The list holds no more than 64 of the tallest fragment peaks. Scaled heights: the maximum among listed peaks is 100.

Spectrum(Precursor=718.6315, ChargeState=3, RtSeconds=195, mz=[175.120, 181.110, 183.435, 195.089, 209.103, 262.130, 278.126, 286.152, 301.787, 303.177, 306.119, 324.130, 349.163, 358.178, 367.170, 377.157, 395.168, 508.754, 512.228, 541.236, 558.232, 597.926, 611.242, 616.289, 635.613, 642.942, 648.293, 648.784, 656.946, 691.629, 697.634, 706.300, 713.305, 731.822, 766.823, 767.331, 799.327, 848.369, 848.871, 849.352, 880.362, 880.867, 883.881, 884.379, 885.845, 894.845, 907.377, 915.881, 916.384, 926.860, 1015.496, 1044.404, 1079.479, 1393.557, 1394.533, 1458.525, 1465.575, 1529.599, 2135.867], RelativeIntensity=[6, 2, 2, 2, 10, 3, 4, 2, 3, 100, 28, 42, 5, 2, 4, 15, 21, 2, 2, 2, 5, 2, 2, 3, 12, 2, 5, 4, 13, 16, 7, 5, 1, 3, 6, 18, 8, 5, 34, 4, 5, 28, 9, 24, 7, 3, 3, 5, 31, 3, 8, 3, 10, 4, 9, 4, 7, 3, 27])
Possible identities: {"EGHAYADDTDQETM[Oxidation]RDQR": "90%"}
Modified residues: oxidation on M14
Calculated mass: 2152.8716 Da
Precursor mass error: +0.5 ppm
Protein match: glutamate--tRNA ligase (SMACR_05130, A0A8S8ZMM9)
Position in protein: 210-227
Observed mass: 2152.873 Da
Order taken from the database: E1-H3, A6-D8, T9-D10, Q11-D16
Annotation:
* 175.120 = y1
* 181.110 = internal-HA-CO
* 195.089 = internal-GH
* 209.103 = internal-HA
* 286.152 = y2-NH3
* 303.177 = y2
* 306.119 = b3-H2O
* 324.130 = b3
* 367.170 = a4
* 377.157 = b4-H2O
* 395.168 = b4
* 558.232 = b5
* 616.289 = y10-CH4SO 2+
* 648.293 = y10 2+
* 880.362 = y14 2+
* 883.881 = y15-CH4SO 2+
* 907.377 = y15-NH3 2+
* 915.881 = y15 2+
* 1015.496 = y8-CH4SO
* 1079.479 = y8
* 1393.557 = y11-NH3

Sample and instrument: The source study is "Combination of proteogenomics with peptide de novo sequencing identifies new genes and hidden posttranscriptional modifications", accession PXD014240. Taxonomy: Sordaria macrospora. Sample conditions: strain: R19027 (wild type); genotype: wild type; genome: PRJNA391581; material: mycelium; time: 7 days; medium: BMM liquid medium; method: trypsin digestion, pH 8. Cleaved with trypsin.